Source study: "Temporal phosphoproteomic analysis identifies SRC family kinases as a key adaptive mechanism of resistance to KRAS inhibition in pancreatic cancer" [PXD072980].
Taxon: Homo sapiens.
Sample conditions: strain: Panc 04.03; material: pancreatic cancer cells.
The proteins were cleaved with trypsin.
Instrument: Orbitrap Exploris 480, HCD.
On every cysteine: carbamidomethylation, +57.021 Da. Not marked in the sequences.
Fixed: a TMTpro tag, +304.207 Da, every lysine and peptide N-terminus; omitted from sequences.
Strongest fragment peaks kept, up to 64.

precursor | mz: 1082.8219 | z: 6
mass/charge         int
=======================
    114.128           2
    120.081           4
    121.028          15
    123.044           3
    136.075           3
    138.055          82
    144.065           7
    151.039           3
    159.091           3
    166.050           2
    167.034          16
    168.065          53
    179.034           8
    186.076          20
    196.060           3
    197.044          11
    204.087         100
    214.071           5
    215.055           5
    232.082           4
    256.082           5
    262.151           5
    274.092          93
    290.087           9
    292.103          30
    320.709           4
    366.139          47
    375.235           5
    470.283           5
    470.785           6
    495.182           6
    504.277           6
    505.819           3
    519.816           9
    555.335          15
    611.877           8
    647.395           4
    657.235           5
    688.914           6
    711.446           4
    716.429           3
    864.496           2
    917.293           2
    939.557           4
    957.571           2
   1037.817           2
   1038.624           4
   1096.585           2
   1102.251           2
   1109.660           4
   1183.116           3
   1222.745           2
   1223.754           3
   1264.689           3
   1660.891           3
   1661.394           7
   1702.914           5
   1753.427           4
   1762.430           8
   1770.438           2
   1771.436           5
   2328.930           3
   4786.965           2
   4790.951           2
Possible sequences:
1. VVHAVEVALATFNAESNGSYLQLVEISR carrying about 3171 Da of N-glycan of unsettled composition	90%
Neutral mass: 6490.888 Da
Annotated peaks:
imm F: 120.081
imm Y: 136.075
oxonium HexNAc fragment: 138.055
oxonium HexNAc fragment: 144.065
oxonium HexNAc-2H2O: 168.065
oxonium HexNAc-H2O: 186.076
oxonium HexNAc: 204.087
y2: 262.151
oxonium NeuAc-H2O: 274.092
oxonium NeuAc: 292.103
b3++: 320.709
oxonium HexHexNAc: 366.139
y3: 375.235
b6++: 470.283
b6++ 13C: 470.785
y4: 504.277
b7++: 519.816
b8++: 555.335
b9++: 611.877
b10++: 647.395
oxonium HexHexNAcNeuAc: 657.235
b11-H2O++: 688.914
b4: 711.446
y6: 716.429
b6: 939.557
y8: 957.571
b7: 1038.624
b8: 1109.660
b9: 1222.745
b9 13C: 1223.754
y11: 1264.689
Y0++: 1660.891
Y0++ 13C: 1661.394
Y1++: 1762.430